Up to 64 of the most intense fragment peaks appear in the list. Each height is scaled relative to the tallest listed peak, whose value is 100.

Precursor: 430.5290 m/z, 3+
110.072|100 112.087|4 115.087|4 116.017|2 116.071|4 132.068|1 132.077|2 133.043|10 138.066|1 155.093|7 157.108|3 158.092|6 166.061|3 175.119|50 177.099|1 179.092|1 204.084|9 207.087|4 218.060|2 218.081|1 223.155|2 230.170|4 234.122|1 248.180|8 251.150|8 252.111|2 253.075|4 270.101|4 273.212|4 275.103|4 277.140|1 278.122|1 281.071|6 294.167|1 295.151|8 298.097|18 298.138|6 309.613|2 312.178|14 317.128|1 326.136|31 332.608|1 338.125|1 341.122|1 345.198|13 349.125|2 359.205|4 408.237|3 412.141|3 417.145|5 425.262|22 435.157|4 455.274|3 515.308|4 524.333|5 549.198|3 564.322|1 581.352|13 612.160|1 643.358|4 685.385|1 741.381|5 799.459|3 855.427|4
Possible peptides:
* HC(+57.02)HNC(+57.02)GVLHR, 99%
Mods: carbamidomethylation on C2 and carbamidomethylation on C5
Calculated mass: 1288.5666 Da
Error: -1.1 ppm
Matched intensity: 67%
Bond coverage: 8 of 9
Taxon: Homo sapiens
Precursor neutral mass: 1288.565 Da
Residues whose order the peaks leave open: H1-C2
Fragment ions: immonium H at 110.072, immonium R-NH3 at 112.087, immonium C(cam) at 133.043, y(1)-H2O at 157.108, y(1)-NH3 at 158.092, y(1) at 175.119, int C(+57.02)G at 218.060, b(3)(2+) at 218.081, int LH-CO at 223.155, int LH at 251.150, int HN at 252.111, a(2) at 270.101, b(4)(2+) at 275.103, y(2)-H2O at 294.167, y(2)-NH3 at 295.151, b(2) at 298.097, y(2) at 312.178, int C(+57.02)GV at 317.128, y(3)-NH3 at 408.237, int C(+57.02)HN at 412.141, b(3)-H2O at 417.145, y(3) at 425.262, b(3) at 435.157, y(4) at 524.333, b(4) at 549.198, y(5)-NH3 at 564.322, y(5) at 581.352, y(6) at 741.381, y(7) at 855.427

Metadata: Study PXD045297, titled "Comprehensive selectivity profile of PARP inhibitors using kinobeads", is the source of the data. Organism of origin: Homo sapiens. The sample: material: lysate mix of HEK293, K-562, HepG2 cells and placenta; method: kinobeads pull-down, TMT labelled. enzyme=trypsin.